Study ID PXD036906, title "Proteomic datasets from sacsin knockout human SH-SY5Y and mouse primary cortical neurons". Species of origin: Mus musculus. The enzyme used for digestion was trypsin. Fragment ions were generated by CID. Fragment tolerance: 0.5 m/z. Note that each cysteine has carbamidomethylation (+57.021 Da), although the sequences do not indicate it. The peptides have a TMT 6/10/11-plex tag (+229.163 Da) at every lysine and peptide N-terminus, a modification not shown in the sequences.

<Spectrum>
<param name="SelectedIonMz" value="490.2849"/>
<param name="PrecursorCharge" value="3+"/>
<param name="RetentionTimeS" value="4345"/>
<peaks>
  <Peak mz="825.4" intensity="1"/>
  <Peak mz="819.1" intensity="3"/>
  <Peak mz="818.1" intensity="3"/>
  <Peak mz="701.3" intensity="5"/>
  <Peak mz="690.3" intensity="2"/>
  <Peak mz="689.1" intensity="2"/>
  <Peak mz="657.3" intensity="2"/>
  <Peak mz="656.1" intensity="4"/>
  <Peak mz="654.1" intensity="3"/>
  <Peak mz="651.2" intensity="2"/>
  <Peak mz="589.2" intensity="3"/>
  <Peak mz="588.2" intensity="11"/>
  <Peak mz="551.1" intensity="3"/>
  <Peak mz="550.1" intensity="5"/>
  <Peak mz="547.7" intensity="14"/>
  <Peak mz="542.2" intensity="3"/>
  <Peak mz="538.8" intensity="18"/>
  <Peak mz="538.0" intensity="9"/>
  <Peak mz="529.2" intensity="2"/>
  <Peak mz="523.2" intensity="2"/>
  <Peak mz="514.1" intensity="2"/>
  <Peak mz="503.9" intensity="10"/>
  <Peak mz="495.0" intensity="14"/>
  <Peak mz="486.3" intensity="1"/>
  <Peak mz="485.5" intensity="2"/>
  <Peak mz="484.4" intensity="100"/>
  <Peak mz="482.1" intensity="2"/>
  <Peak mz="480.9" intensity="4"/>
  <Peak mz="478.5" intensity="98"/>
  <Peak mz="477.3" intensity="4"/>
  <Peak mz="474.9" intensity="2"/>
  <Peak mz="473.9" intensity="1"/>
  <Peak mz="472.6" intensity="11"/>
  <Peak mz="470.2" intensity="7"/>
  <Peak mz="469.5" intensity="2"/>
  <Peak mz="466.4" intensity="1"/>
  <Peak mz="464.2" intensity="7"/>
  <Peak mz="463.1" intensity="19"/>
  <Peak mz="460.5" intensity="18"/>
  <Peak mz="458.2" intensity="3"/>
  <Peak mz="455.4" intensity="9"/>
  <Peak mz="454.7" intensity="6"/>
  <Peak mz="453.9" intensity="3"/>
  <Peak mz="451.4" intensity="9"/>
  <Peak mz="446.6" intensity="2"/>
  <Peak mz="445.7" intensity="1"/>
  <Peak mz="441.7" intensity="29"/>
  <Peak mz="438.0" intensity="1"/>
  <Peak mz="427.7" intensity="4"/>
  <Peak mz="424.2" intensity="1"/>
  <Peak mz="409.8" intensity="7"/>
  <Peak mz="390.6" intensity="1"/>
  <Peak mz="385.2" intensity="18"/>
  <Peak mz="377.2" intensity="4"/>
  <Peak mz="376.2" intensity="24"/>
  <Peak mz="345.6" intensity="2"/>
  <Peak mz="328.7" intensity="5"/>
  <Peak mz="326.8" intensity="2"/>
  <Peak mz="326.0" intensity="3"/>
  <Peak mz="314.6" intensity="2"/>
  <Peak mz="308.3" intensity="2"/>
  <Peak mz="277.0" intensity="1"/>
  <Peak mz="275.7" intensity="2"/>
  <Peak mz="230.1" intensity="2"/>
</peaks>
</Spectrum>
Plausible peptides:
1. AQLFETSSK	0.99
PTMs: only the fixed ones; Elemental formula: C60[13C]8H111N13[15N]2O20; Precursor error: -0.7 ppm; Protein match: Ras-related protein Rab-24 (Rab24, P35290); Position in protein: 148-156; Species: Mus musculus; Measured neutral mass: 1467.833 Da; Order taken from the database: A1-L3, F4-E5
Fragment assignments: 326.0 (y4++) | 376.2 (y1) | 377.2 (y1 isotope) | 409.8 (b5++) | 451.4 (b6-H2O++) | 460.5 (b6++) | 463.1 (y2) | 484.4 (precursor-H2O+++) | 495.0 (b7-H2O++) | 503.9 (b7++) | 542.2 (b3) | 547.7 (b8++) | 550.1 (y3)